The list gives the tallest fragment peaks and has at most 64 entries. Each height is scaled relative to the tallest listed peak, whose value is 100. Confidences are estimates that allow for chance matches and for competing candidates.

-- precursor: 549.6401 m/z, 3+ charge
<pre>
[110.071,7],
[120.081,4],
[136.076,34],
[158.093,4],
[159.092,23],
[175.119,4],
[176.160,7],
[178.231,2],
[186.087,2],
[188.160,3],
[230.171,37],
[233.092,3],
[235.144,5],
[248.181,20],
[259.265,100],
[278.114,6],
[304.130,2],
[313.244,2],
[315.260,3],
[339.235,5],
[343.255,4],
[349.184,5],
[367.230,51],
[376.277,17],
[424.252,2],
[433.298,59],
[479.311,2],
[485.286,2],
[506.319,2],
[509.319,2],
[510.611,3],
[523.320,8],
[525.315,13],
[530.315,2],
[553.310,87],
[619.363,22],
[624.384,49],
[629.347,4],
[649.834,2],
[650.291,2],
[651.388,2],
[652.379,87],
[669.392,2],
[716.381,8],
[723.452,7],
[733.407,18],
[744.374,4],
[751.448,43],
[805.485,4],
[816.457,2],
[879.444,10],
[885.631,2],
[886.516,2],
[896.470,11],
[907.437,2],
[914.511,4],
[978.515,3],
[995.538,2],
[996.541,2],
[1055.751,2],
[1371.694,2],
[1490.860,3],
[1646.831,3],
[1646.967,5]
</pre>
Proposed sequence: (tmt)-HWVVYNADGK(tmt)
Estimated confidence: 99%
Close rivals: none
Chemical formula: C71[13C]8H117N17[15N]2O19
Error: +0.2 ppm
Explained intensity: 73%
Bonds covered: 8 of 9
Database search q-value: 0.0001
Protein match: Aldose 1-epimerase (galM, P39840)
Neutral mass: 1645.898 Da
Stretches of unproven order: A7-D8
Annotation: 110.07 [imm. H] | 136.08 [imm. Y] | 158.09 [internal-NA-CO] | 159.09 [imm. W] | 186.09 [internal-NA] | 230.17 [intact tag] | 278.11 [internal-YN] | 339.24 [a1] | 367.23 [b1] | 376.28 [y1] | 433.30 [y2] | 525.32 [a2] | 530.32 [y3-H2O] | 553.31 [b2] | 619.36 [y4] | 624.38 [a3] | 652.38 [b3] | 716.38 [y5-NH3] | 723.45 [a4] | 733.41 [y5] | 751.45 [b4] | 879.44 [y6-NH3] | 886.52 [a5] | 896.47 [y6] | 914.51 [b5] | 978.52 [y7-NH3] | 995.54 [y7] | 996.54 [y7+i]

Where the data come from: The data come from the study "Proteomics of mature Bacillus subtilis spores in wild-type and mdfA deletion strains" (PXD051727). Species of origin: Bacillus subtilis PY79. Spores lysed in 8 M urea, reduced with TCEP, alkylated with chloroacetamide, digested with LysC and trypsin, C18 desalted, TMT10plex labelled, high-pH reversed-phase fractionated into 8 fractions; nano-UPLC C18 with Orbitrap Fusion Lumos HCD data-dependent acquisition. The sample: strain: PY79; material: mature spores; extract: high pH reversed-phase peptide fraction; fraction: 6. The proteins had been digested by trypsin.